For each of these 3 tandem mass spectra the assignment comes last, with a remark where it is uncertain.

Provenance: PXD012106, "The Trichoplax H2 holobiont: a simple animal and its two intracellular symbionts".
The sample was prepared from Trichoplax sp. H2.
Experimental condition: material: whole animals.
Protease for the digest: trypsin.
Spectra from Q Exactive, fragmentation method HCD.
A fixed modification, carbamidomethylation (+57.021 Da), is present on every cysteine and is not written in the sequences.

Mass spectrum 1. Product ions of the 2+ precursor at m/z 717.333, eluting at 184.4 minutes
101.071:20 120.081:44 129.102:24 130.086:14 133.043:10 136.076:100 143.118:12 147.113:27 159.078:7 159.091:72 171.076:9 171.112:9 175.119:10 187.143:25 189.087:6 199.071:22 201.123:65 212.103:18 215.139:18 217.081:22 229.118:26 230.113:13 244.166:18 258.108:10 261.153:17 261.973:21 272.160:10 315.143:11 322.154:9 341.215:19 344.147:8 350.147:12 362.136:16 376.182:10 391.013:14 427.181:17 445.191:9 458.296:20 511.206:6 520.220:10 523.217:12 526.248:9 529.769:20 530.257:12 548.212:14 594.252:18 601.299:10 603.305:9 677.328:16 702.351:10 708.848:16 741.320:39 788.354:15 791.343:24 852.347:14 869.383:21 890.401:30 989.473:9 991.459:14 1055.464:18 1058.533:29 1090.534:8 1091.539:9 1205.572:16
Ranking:
* DIDTVVYCTGYK (99%)
Peak identities: 129.102 = y1-18, 130.086 = y1-17, 133.043 = C(cam) immonium, 136.076 = Y immonium, 147.113 = y1, 201.123 = a2, 229.118 = b2, 344.147 = b3, 427.181 = b4-18, 445.191 = b4, 526.248 = b5-18, 791.343 = y6, 890.401 = y7, 989.473 = y8, 1090.534 = y9, 1091.539 = y9 13C, 1205.572 = y10
Likely also present: ESYWQFAM[Oxidation]DGGK (2+), giving 217.081 = b2, 261.153 = y3, 376.182 = y4, 523.217 = y5, 594.252 = y6, 741.320 = y7, 869.383 = y8, 1055.464 = y9

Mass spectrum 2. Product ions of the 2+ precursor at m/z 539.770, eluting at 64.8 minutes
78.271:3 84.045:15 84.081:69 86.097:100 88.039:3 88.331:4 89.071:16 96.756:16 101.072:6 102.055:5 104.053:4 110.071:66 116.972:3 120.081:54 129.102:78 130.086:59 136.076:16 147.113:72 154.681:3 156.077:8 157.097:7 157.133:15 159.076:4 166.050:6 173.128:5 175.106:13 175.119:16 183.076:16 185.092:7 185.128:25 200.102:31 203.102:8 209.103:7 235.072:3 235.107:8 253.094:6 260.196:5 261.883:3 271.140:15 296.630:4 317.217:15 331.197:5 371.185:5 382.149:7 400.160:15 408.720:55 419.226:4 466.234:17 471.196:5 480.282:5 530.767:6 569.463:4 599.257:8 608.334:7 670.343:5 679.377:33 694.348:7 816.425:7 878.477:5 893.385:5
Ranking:
* FDHAQYGLK (99%)
Peak identities: 84.045 = Q-17 immonium, 84.081 = K-17 immonium, 86.097 = L/I immonium, 88.039 = D immonium, 101.072 = Q immonium, 110.071 = H immonium, 120.081 = F immonium, 129.102 = y1-18, 130.086 = y1-17, 136.076 = Y immonium, 147.113 = y1, 200.102 = internal AQ, 209.103 = internal HA, 235.107 = a2, 253.094 = internal DH, 260.196 = y2, 317.217 = y3, 382.149 = b3-18, 400.160 = b3, 408.720 = y7^2, 466.234 = y8^2, 471.196 = b4, 480.282 = y4, 530.767 = precursor-18^2, 599.257 = b5, 608.334 = y5, 679.377 = y6, 816.425 = y7

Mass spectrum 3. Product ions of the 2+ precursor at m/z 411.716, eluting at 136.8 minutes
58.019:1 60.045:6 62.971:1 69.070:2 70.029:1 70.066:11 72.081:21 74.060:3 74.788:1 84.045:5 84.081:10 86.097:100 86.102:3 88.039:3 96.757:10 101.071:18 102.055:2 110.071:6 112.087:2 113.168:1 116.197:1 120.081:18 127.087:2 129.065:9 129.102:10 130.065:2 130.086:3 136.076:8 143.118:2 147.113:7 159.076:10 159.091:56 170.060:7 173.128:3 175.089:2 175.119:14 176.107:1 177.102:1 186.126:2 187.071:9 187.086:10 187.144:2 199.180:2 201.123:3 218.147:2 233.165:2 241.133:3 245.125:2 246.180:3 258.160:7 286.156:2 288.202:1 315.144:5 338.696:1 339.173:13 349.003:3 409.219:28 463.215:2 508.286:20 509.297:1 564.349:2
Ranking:
* GAWVFSR (75%)
* another sequence or form (25%)
Peak identities: 60.045 = S immonium, 72.081 = V immonium, 101.071 = a2, 112.087 = R-17 immonium, 120.081 = F immonium, 129.065 = b2, 159.091 = W immonium, 175.119 = y1, 245.125 = y2-17, 258.160 = internal WV-28, 286.156 = internal WV, 315.144 = b3, 339.173 = y5-17^2, 409.219 = y3, 508.286 = y4